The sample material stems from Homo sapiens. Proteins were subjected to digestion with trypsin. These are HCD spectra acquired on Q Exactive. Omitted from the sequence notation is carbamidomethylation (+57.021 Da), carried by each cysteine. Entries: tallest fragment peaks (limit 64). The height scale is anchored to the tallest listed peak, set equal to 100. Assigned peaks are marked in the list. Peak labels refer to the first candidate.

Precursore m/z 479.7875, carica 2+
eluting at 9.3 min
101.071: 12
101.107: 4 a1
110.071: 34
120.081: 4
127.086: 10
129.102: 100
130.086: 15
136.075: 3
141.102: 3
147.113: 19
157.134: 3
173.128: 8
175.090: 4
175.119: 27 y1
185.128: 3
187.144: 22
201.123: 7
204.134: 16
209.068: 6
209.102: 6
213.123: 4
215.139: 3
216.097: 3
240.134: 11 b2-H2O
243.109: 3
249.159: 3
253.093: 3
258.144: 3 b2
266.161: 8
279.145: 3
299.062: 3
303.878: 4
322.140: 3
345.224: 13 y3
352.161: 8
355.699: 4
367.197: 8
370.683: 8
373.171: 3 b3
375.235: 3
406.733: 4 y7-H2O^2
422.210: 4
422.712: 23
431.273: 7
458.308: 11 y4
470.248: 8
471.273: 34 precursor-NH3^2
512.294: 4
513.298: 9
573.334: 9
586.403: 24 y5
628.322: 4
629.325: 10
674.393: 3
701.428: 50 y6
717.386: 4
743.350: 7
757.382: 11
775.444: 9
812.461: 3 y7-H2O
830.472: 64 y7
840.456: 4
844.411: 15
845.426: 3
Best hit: KEDKLGIR (prob. 99%)
Modifications: none
Calculated monoisotopic mass: 957.5607 Da
Matched intensity: 35%
Source protein: Short-chain specific acyl-CoA dehydrogenase, mitochondrial (ACADS, P16219)
Position in protein: 227-234
Species: Homo sapiens
Observed mass: 957.560 Da
Order not fixed by the main ion series: G6-I7